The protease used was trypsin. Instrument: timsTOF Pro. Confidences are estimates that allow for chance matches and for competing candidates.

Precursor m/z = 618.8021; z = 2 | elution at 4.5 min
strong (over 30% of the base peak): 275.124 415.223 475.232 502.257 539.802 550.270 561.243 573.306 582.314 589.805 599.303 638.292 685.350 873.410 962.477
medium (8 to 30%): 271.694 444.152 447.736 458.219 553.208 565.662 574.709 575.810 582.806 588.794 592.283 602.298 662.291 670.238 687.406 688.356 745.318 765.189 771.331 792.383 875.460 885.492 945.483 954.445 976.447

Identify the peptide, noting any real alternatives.
1) HHSIYPSPGNK, probability 99%

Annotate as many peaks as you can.
275.12 = b2, 415.22 = y4, 475.23 = b4, 502.26 = y5, 550.27 = y10^2, 599.30 = y6, 638.29 = b5, 962.48 = y9, 976.45 = b9

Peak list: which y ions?
y4, y5, y6, y9 and y10.